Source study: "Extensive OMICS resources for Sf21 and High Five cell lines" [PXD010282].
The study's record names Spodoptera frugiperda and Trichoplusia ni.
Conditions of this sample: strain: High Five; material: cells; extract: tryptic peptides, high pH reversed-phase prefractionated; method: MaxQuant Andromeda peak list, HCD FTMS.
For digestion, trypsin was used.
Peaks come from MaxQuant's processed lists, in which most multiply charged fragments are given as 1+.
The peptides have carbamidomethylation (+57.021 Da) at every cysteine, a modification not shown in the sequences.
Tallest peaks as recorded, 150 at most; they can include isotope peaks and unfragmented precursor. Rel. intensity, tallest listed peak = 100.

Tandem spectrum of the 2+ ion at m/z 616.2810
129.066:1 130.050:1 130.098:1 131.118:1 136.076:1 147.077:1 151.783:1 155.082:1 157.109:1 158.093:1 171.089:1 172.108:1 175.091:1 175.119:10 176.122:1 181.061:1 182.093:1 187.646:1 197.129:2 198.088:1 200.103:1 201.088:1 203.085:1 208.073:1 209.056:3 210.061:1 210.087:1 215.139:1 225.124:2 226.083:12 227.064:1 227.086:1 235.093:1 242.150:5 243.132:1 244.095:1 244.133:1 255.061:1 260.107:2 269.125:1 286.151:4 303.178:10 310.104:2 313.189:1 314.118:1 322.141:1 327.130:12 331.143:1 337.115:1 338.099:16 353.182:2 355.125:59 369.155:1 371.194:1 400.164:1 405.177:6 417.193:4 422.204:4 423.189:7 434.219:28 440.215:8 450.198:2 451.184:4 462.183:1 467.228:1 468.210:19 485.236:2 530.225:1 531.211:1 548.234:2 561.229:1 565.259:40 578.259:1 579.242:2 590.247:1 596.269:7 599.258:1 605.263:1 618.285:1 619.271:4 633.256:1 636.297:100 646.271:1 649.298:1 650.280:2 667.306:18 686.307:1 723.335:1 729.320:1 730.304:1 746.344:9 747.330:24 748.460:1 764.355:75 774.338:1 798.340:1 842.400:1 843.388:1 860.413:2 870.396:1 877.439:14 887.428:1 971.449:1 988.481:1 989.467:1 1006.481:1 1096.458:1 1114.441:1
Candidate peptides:
* [-17.0265]-QNELQAMMQR: high
Intensity explained: 91%; Cleavages seen: 8 of 9; Order not shown by the fragments: Q1-N2
Ions assigned: 157.11 is y(1)-H2O; 158.09 is y(1)-NH3; 172.11 is int. QA-CO; 175.09 is int. AM-CO; 175.12 is y(1); 176.12 is y(1) isotope; 198.09 is a(2); 200.10 is int. QA; 203.09 is int. AM; 208.07 is b(2)-H2O; 209.06 is b(2)-NH3; 210.06 is b(2)-NH3 isotope; 215.14 is int. EL-CO; 225.12 is int. EL-H2O; 226.08 is b(2); 227.09 is b(2) isotope; 242.15 is int. LQ; 243.13 is int. EL; 244.10 is int. NE; 244.13 is int. EL isotope; 260.11 is int. MQ; 286.15 is y(2)-NH3; 303.18 is y(2); 313.19 is int. LQA; 327.13 is a(3); 331.14 is int. QAM; 337.12 is b(3)-H2O; 338.10 is b(3)-NH3; 353.18 is int. ELQ-H2O; 355.13 is b(3); 371.19 is int. ELQ; 417.19 is y(3)-NH3; 434.22 is y(3); 440.22 is a(4); 450.20 is b(4)-H2O; 451.18 is b(4)-NH3; 462.18 is int. QAMM; 468.21 is b(4); 485.24 is int. NELQ; 548.23 is y(4)-NH3; 565.26 is y(4); 578.26 is b(5)-H2O; 579.24 is b(5)-NH3; 596.27 is b(5); 619.27 is y(5)-NH3; 636.30 is y(5); 649.30 is b(6)-H2O; 650.28 is b(6)-NH3; 667.31 is b(6); 747.33 is y(6)-NH3; 764.36 is y(6); 798.34 is b(7); 860.41 is y(7)-NH3; 877.44 is y(7); 988.48 is y(8)-H2O; 1006.48 is y(8)